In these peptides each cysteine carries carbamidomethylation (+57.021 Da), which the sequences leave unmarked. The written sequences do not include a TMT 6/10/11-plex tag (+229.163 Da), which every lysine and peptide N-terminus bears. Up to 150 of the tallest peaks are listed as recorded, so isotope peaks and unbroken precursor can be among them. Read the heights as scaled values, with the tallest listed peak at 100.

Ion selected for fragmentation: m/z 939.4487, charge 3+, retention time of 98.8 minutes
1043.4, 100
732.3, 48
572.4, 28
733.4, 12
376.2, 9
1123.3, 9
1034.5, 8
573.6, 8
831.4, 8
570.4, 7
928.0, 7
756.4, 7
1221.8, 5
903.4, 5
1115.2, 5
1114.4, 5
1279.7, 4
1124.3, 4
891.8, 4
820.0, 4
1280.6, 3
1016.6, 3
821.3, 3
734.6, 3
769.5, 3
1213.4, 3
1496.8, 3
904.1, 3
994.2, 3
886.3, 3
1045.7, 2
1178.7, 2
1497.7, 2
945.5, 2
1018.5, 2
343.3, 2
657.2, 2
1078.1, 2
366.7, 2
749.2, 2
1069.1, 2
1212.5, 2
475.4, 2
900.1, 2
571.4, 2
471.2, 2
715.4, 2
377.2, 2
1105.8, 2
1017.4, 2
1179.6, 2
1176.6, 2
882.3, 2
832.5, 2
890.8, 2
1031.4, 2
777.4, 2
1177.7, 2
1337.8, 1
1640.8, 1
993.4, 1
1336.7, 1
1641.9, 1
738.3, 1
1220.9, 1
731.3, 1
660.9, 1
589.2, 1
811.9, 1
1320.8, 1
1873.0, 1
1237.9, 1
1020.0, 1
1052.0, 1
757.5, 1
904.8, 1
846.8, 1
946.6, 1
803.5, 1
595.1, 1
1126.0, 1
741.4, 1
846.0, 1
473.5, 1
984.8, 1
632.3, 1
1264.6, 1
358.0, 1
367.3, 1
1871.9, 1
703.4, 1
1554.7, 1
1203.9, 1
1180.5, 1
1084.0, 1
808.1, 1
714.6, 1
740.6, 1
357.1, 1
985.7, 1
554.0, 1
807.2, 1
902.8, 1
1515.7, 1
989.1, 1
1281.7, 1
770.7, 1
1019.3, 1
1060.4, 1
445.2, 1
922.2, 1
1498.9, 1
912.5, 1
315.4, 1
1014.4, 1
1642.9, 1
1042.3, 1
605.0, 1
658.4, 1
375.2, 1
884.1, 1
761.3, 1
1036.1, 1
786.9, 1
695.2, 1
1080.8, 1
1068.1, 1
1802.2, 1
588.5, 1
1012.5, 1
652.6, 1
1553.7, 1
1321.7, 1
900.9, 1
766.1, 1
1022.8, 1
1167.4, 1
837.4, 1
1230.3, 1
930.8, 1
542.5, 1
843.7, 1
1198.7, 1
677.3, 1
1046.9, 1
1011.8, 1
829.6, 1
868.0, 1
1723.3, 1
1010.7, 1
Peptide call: IQVSVM[Oxidation]DCTGCGSCANVCPVK
ID confidence: almost certain
PTMs: oxidation on M6; Elemental formula: C108[13C]8H196N30[15N]2O38S5; Explained intensity: 65%; Stretches of unproven order: Q2-V3, G10-C11, G12-S13, P19-V20
Fragment assignments:
1043.4  b17^2
732.3  y4
572.4  y3
733.4  y4 isotope
376.2  y1
1123.3  b18^2
573.6  y3 isotope
831.4  y5
570.4  b3
756.4  b5
903.4  b6
1279.7  b9
820.0  y13^2
1280.6  b9 isotope
1016.6  y7
821.3  b13^2
769.5  y12^2
1496.8  b11
1178.7  b8
1497.7  b11 isotope
945.5  y6
1018.5  b7
343.3  b1
657.2  b4
366.7  y4^2
571.4  b3 isotope
377.2  y1 isotope
1017.4  y7 isotope
1179.6  b8 isotope
832.5  y5 isotope
757.5  b5 isotope
946.6  y6 isotope
1019.3  b7 isotope
658.4  b4 isotope

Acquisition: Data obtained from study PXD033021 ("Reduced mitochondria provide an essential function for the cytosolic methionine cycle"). Source organism: Paratrimastix pyriformis. Sample conditions: material: cells; tmt channels: differential centrifugation subcellular fractions (LOPIT). Protein cleavage by trypsin. Run on Orbitrap Fusion, fragmented with CID. Fragment masses are of low resolution, good to about 0.5 m/z.